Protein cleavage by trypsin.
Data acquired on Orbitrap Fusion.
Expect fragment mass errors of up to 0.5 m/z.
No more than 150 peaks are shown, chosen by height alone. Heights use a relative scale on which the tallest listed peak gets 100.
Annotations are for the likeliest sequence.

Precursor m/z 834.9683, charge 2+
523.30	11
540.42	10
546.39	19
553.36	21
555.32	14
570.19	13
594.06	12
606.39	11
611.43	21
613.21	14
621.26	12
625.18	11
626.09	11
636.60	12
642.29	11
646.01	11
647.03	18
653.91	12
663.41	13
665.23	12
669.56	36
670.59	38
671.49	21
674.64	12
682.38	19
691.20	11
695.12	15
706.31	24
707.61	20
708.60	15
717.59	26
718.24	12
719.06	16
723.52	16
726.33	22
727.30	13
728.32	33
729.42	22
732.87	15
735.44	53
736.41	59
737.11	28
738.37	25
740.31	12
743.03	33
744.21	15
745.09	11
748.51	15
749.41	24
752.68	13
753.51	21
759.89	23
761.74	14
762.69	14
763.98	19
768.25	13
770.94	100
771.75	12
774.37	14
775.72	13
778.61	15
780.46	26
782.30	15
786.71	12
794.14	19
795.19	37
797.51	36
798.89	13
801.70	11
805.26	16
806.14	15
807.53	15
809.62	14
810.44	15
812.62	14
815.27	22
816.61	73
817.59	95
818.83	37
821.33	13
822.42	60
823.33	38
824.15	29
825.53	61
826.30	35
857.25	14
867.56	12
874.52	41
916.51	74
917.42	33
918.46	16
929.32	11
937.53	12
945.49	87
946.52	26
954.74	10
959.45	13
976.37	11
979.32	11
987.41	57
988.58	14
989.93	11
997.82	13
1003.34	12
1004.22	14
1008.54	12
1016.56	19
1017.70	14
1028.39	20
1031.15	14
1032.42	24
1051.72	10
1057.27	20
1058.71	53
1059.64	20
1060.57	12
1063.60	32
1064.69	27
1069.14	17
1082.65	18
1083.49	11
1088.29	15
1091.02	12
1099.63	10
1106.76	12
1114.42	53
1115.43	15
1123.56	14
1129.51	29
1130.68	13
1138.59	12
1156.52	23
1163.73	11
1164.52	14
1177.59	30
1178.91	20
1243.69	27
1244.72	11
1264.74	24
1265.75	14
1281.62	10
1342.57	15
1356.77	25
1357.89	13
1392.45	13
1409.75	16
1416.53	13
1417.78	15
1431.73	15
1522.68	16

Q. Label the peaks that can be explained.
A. 825.53 prec-18^2+ | 987.41 y9 | 1058.71 y10 | 874.52 y8 | 743.03 y14^2+ | 1129.51 y11 | 1243.69 y12 | 1356.77 y13 | 611.43 b6 | 1059.64 y10 13C | 682.38 b7 | 546.39 y5 | 1409.75 b14 | 1522.68 b15 | 988.58 y9 13C | 1123.56 b11 | 1130.68 y11 13C | 1357.89 y13 13C | 523.30 b5-17 | 1244.72 y12 13C | 540.42 b5 | 1281.62 b13

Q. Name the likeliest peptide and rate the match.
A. IAQLNAAIDNVSAQLK (confidence 0.99)